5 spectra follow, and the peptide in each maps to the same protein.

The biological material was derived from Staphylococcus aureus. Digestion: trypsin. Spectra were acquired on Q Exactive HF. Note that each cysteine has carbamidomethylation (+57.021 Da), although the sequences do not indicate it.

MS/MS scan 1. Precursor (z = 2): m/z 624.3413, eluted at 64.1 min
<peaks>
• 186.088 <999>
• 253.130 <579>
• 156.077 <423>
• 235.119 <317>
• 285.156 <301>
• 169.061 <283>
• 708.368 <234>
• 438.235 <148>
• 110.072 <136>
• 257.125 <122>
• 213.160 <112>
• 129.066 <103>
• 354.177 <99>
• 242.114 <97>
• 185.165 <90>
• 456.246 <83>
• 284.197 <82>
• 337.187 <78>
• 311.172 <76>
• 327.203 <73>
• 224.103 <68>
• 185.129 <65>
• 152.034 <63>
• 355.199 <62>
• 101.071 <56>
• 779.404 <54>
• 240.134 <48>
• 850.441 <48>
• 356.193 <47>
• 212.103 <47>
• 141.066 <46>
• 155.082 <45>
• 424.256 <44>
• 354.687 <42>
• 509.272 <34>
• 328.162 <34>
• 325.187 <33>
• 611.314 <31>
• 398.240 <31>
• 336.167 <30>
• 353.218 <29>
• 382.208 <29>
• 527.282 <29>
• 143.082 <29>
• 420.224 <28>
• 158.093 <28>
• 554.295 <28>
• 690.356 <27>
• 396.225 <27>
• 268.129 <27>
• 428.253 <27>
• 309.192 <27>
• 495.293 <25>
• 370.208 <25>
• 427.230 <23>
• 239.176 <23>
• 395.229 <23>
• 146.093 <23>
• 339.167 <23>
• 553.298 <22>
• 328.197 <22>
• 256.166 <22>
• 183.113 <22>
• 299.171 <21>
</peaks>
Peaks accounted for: y1 +H at 156.077, y2 +P at 253.130, y3 +T at 354.177, y5 +SI at 554.295, y6 +G at 611.314, y7 +P at 708.368, y7^2 at 354.687, y8 +A at 779.404, y9 +A at 850.441, b2 +GQ at 186.088, b3 +V at 285.156, b4 +L at 398.240, y2-H2O at 235.119, y3-H2O at 336.167, y7-H2O at 690.356, b2-NH3 at 169.061, b3-NH3 at 268.129, a2 at 158.093, int AA at 143.082, int PG at 155.082, int LA at 185.129, int VL-CO at 185.165, int VL at 213.160, int PGS-H2O at 224.103, int AAP at 240.134, int PGS at 242.114, int LAA at 256.166, int VLA at 284.197, int LAAP at 353.218, int PGSI at 355.199, int PGSIT at 456.246, int PGSITP at 553.298, imm Q at 101.071, imm H at 110.072
Match: GQVLAAPGSITPH - near certain

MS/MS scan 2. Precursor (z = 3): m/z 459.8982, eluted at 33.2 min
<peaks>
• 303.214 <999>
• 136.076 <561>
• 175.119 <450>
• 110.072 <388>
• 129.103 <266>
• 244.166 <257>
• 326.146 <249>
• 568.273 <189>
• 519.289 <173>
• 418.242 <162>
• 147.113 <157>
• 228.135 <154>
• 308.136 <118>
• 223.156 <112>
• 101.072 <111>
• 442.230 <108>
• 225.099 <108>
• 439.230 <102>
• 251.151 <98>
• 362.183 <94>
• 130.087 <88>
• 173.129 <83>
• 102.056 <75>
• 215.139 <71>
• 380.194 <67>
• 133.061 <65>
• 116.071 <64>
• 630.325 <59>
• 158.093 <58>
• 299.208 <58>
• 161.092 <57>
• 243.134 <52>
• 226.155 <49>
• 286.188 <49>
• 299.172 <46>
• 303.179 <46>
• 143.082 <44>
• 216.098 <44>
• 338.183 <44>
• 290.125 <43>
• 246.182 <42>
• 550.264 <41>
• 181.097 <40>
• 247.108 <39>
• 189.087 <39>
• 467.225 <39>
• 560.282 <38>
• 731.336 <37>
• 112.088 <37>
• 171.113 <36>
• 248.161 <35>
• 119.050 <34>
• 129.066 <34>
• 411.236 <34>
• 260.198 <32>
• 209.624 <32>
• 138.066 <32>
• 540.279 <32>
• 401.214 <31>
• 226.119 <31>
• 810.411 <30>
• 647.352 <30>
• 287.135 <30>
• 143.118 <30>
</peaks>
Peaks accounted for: y1 +R at 175.119, y2 +K at 303.214, y3 +D at 418.242, y3^2 at 209.624, y4 +T at 519.289, y5 +Q at 647.352, y6 +Y at 810.411, b2 +TS at 189.087, b3 +H at 326.146, b4 +I at 439.230, b5 +E at 568.273, b6 +Y at 731.336, y1-NH3 at 158.093, y2-NH3 at 286.188, y3-NH3 at 401.214, y5-NH3 at 630.325, b3-H2O at 308.136, b5-H2O at 550.264, a2 at 161.092, a4 at 411.236, a5 at 540.279, int IE-CO at 215.139, int HI-CO at 223.156, int SH at 225.099, int IE at 243.134, int HI at 251.151, int SHI at 338.183, int HIE-H2O at 362.183, int HIE at 380.194, int SHIE at 467.225, imm Q at 101.072, imm E at 102.056, imm H at 110.072, imm R-NH3 at 112.088, imm Y at 136.076
Match: TSHIEYQTDKR - near certain

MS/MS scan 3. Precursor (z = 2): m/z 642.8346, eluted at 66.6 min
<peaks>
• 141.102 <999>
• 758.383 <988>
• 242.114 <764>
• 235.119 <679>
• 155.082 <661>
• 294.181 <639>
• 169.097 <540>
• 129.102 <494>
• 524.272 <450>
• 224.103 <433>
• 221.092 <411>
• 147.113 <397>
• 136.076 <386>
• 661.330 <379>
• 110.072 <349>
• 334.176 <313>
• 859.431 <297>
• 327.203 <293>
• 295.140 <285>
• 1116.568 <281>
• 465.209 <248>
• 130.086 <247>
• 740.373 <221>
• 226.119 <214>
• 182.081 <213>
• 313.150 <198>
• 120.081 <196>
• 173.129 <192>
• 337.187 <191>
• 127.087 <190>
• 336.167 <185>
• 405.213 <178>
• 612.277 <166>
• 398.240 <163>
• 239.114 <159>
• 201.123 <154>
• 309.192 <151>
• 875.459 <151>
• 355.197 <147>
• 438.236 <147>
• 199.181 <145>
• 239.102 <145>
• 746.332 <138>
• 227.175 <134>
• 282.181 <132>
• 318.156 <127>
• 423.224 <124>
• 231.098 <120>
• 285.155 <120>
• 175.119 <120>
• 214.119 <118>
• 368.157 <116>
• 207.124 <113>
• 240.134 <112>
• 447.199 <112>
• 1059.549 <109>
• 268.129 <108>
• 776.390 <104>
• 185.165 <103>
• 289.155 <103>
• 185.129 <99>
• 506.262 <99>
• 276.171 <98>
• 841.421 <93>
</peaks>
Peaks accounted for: y1 +K at 147.113, y2 +F at 294.181, y3 +E at 423.224, y4 +T at 524.272, y5 +H at 661.330, y6 +P at 758.383, y7 +T at 859.431, y9 +SI at 1059.549, y10 +G at 1116.568, b2 +AP at 169.097, b3 +G at 226.119, b4 +S at 313.150, y1-H2O at 129.102, y1-NH3 at 130.086, y2-H2O at 276.171, y3-H2O at 405.213, y4-H2O at 506.262, y6-H2O at 740.373, y7-H2O at 841.421, b4-H2O at 295.140, a2 at 141.102, a4 at 285.155, int PG-CO at 127.087, int PG at 155.082, int SI-CO at 173.129, int SI at 201.123, int PH-CO at 207.124, int PGS-H2O at 224.103, int TE at 231.098, int PH at 235.119, int HT at 239.114, int PGS at 242.114, int TPH-H2O at 318.156, int TPH at 336.167, int PGSI at 355.197, int HTE at 368.157, int PHTE at 465.209, int PHTEF at 612.277, imm H at 110.072, imm F at 120.081
Match: APGSITPHTEFK - near certain

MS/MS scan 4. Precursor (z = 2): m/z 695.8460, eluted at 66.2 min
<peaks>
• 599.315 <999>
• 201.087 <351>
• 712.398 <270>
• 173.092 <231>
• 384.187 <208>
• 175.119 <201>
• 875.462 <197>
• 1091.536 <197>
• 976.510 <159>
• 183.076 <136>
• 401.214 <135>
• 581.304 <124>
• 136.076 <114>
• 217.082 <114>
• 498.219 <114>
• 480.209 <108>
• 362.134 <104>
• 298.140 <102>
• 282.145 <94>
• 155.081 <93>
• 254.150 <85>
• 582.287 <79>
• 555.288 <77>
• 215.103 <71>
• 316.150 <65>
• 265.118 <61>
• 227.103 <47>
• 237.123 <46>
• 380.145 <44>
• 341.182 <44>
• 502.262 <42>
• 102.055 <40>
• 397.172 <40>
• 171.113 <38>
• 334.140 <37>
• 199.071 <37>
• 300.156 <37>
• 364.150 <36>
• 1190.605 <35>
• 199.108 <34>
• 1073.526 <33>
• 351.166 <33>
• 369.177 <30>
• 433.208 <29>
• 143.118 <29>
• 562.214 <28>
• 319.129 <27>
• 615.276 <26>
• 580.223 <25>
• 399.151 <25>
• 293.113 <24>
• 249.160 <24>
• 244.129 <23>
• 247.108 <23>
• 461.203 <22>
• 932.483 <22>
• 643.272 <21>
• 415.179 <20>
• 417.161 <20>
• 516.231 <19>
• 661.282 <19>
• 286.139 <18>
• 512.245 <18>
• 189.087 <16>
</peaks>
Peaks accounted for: y1 +R at 175.119, y3 +PE at 401.214, y4 +T at 502.262, y5 +P at 599.315, y6 +I at 712.398, y7 +Y at 875.462, y8 +T at 976.510, y9 +D at 1091.536, y10 +V at 1190.605, b2 +EA at 201.087, b3 +V at 300.156, b4 +D at 415.179, b5 +T at 516.231, y3-NH3 at 384.187, y5-H2O at 581.304, y5-NH3 at 582.287, y9-H2O at 1073.526, b2-H2O at 183.076, b3-H2O at 282.145, b4-H2O at 397.172, b5-H2O at 498.219, b6-H2O at 661.282, a1 at 102.055, a2 at 173.092, int AV-CO at 143.118, int AV at 171.113, int DT-CO at 189.087, int DT-H2O at 199.071, int PT at 199.108, int VD at 215.103, int DT at 217.082, int PE at 227.103, int TY-CO at 237.123, int TY-H2O at 247.108, int TY at 265.118, int AVD at 286.139, int VDT-H2O at 298.140, int VDT at 316.150, int DTY-H2O at 362.134, int DTY at 380.145, imm Y at 136.076
Match: EAVDTYIPTPER - near certain

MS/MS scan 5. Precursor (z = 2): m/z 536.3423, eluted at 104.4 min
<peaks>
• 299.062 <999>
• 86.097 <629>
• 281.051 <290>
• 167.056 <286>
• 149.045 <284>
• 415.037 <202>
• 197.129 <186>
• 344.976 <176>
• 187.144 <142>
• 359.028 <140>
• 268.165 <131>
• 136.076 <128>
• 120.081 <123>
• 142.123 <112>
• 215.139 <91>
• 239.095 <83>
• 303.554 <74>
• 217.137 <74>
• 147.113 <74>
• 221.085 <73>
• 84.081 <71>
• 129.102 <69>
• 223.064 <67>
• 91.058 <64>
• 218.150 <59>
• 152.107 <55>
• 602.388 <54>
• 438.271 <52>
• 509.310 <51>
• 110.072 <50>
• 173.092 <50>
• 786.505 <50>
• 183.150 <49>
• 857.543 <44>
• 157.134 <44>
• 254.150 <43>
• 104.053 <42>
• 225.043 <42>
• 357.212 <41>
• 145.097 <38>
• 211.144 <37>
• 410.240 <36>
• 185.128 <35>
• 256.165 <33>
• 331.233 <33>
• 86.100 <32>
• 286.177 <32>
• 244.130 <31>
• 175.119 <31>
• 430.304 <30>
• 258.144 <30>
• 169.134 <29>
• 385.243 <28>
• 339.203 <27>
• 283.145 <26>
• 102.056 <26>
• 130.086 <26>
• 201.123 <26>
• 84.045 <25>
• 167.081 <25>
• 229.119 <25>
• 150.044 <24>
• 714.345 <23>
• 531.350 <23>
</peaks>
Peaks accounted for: y1 +K at 147.113, y2 +A at 218.150, y3 +L at 331.233, y4 +V at 430.304, y5 +T at 531.350, y6 +A at 602.388, y8 +AI at 786.505, y9 +A at 857.543, b2 +LT at 215.139, b3 +A at 286.177, b4 +A at 357.212, y1-H2O at 129.102, y1-NH3 at 130.086, y2-NH3 at 201.123, y8-NH3^2 at 385.243, b2-H2O at 197.129, b3-H2O at 268.165, b4-H2O at 339.203, a2 at 187.144, int TAA at 244.130, int AAI at 256.165, imm K-NH3 at 84.081, imm L/I at 86.097
Match: LTAAIATVLAK - near certain

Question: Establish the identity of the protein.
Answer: Elongation factor Tu (tuf, P64028).

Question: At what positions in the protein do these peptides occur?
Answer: LTAAIATVLAK (28-38), TSHIEYQTDKR (65-75), EAVDTYIPTPER (194-205), GQVLAAPGSITPH (290-302), APGSITPHTEFK (295-306).

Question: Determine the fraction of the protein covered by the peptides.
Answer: Covered: 51 of 394 residues = 13%.